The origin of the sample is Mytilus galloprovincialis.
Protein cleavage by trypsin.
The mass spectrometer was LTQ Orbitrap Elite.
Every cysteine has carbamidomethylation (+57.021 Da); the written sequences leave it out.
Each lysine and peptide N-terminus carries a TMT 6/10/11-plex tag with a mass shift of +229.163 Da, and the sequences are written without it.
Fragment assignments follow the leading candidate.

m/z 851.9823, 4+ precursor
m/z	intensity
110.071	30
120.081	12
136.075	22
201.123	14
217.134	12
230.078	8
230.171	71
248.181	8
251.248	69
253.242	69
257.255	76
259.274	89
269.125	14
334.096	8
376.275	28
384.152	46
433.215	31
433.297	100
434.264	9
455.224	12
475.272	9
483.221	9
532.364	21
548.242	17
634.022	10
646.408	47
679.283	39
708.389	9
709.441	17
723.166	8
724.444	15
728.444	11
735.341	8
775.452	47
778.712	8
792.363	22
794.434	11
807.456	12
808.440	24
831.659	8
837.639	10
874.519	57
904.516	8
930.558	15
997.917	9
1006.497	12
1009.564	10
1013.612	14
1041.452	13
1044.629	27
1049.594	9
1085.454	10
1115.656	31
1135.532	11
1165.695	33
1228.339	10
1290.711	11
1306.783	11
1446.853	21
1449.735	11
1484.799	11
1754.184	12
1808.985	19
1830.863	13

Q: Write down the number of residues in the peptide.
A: A total of 27 residues.

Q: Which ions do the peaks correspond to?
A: imm(Y) = 136.075 | cleaved tag = 230.171 | internal-PGN = 269.125 | y1 = 376.275 | internal-PGND = 384.152 | y2 = 433.297 | b3 = 475.272 | internal-PGNDV = 483.221 | y3 = 532.364 | y4 = 646.408 | y5 = 775.452 | b6 = 808.440 | y6 = 874.519 | b13++ = 904.516 | y8 = 1044.629 | y9 = 1115.656 | b7 = 1165.695 | y21-NH3++ = 1290.711 | b10 = 1446.853

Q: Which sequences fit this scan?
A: SGTYAVKPALPYTPGNDVAGIVENVGK, very high